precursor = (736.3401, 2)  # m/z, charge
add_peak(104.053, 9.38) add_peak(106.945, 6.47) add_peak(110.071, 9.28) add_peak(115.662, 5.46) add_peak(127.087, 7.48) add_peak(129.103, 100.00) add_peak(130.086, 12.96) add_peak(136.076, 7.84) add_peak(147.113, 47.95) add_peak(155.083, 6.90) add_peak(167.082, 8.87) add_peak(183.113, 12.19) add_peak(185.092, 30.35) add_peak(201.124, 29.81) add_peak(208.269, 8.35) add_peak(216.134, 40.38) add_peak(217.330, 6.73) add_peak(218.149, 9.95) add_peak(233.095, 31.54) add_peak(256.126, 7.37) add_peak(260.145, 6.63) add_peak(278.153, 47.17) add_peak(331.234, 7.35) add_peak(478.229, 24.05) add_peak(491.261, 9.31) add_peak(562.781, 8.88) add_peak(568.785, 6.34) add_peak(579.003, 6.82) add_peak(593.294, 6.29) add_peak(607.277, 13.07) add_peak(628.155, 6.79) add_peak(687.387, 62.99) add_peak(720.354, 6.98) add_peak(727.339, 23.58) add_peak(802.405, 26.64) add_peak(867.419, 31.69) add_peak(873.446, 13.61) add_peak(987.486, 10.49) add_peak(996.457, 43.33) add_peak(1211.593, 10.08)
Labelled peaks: y(1) at 147.113, y(2) at 278.153, y(4) at 478.229, y(5) at 607.277, y(6) at 720.354, y(7) at 867.419, y(8) at 996.457, y(9)++ at 562.781, y(10) at 1211.593, y(1)-H2O at 129.103, y(1)-NH3 at 130.086, a(2) at 233.095, precursor-H2O++ at 727.339, internal-SK at 216.134, imm. M at 104.053
Plausible peptides:
  EMSKEFIEAEMK	90%
Mods: none | Formula: C63H102N14O22S2 | Precursor mass error: -5.3 ppm | Source protein: NAD(P) transhydrogenase, mitochondrial (NNT, Q13423) | Residues: 291-302 | Protein's organism: Homo sapiens | Order not fixed by the main ion series: E1-M2, A9-E10

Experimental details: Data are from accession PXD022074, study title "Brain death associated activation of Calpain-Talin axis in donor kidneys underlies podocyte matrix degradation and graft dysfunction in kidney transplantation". Taxon: Homo sapiens. Sample conditions: run type: fraction series; material: kidney cortex biopsy, pooled; fraction: gel slice 07. Proteolysis was carried out with trypsin. The spectra were recorded on Q Exactive HF.